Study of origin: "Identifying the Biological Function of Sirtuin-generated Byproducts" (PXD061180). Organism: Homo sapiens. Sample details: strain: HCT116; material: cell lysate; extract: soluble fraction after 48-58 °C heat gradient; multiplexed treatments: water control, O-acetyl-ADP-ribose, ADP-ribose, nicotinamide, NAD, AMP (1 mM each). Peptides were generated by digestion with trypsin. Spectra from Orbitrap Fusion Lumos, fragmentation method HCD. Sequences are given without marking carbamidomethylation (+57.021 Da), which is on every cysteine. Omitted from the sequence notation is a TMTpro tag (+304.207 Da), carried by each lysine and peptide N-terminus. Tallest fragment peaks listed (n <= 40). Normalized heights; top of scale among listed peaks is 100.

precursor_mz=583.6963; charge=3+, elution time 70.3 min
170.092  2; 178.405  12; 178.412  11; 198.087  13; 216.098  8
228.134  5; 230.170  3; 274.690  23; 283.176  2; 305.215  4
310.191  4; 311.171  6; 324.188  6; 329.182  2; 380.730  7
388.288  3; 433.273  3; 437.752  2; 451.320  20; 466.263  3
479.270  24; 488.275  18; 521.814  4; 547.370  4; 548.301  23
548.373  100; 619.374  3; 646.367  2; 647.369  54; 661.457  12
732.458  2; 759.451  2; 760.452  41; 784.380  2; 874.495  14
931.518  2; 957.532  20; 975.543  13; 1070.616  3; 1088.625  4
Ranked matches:
- QDVINTLLPK | 0.99
Mods: only the fixed ones
Mass error: -1.3 ppm
Matched intensity: 77%
Protein's organism: Homo sapiens
Fragment assignments: int. NT-H2O at 198.09, int. NT at 216.10, int. IN at 228.13, y2(2+) at 274.69, intact tag at 305.22, int. INT-H2O at 311.17, int. INT at 329.18, b1 at 433.27, y1 at 451.32, b2 at 548.30, y2 at 548.37, a3 at 619.37, b3 at 647.37, y3 at 661.46, a4 at 732.46, b4 at 760.45, b5 at 874.50, b6-H2O at 957.53, b6 at 975.54, b7-H2O at 1070.62, b7 at 1088.63